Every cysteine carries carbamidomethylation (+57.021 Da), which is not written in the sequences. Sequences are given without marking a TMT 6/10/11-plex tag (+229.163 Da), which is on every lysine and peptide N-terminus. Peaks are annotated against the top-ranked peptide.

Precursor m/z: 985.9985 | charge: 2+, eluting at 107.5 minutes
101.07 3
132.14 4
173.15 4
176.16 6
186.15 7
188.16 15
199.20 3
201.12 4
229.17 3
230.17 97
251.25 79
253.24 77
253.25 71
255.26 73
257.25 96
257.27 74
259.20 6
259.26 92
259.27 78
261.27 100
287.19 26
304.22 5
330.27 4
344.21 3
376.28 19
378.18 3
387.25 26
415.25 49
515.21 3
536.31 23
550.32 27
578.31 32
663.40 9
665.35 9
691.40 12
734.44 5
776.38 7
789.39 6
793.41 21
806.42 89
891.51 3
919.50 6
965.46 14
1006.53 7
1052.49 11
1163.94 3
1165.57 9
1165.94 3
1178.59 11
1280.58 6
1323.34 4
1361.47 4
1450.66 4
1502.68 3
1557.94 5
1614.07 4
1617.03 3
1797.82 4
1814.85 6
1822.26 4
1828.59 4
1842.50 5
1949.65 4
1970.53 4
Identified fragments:
ion	m/z
immonium Q	101.07
intact tag	230.17
a1	259.20
b1	287.19
y1	376.28
a2	387.25
b2	415.25
y2	536.31
a3	550.32
b3	578.31
a4	663.40
y3	665.35
b4	691.40
y4-NH3	776.38
b5-NH3	789.39
y4	793.41
b5	806.42
a6	891.51
b6	919.50
y6	965.46
b7	1006.53
y7	1052.49
y8	1165.57
b9	1178.59
Peptide matches:
- GQYLDISGDQECK (confidence 99%)
Chemical formula: C78[13C]8H137N19[15N]2O29S | Mass error: +0.2 ppm | Explained intensity: 37% | Protein: Elapor1-like galactose binding domain-containing protein (MGAL_10B009604, A0A8B6GW34) | Protein's organism: Mytilus galloprovincialis | Neutral mass: 1969.982 Da

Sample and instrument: Taxonomy: Mytilus galloprovincialis. Sample conditions: material: oocytes; multiplexed conditions: seawater control, DMSO 1.5 M, ethylene glycol 1.5 M, each cryoprotectant with flash freezing or monitored slow freezing; fraction: 3. Protein digestion was performed with trypsin. Data acquired on LTQ Orbitrap Elite.